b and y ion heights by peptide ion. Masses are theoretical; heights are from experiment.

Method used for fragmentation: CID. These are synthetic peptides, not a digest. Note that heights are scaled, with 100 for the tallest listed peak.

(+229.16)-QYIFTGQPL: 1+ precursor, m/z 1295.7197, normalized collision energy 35
521.292 (19%) b(2), 634.376 (40%) b(3), 781.445 (25%) b(4)
882.492 (22%) b(5), 938.498 (2%) y(8), 939.514 (16%) b(6)
1067.572 (100%) b(7), 1164.625 (3%) b(8)

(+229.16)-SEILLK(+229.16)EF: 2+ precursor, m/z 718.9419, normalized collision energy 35
317.202 (8%) b(1), 446.245 (36%) b(2), 559.329 (28%) b(3)
560.844 (6%) y(7)++, 571.881 (48%) b(6)++, 636.402 (100%) b(7)++
652.387 (29%) y(3), 672.413 (33%) b(4), 765.471 (27%) y(4)
785.497 (24%) b(5), 878.555 (29%) y(5), 991.639 (24%) y(6)
1120.682 (9%) y(7)

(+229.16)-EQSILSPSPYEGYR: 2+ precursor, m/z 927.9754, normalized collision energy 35
359.213 (21%) b(1), 395.204 (31%) y(3), 487.271 (27%) b(2)
524.246 (3%) y(4), 528.243 (1%) y(9)++, 574.303 (57%) b(3)
641.327 (5%) y(11)++, 687.387 (74%) b(4), 784.362 (25%) y(6)
800.472 (98%) b(5), 871.394 (7%) y(7), 887.504 (82%) b(6)
968.447 (100%) y(8), 984.556 (2%) b(7), 1055.479 (94%) y(9)
1071.588 (26%) b(8), 1168.641 (82%) b(9), 1281.647 (19%) y(11)
1331.704 (5%) b(10), 1368.679 (24%) y(12), 1460.747 (24%) b(11)
1496.738 (22%) y(13), 1517.769 (2%) b(12), 1680.832 (9%) b(13)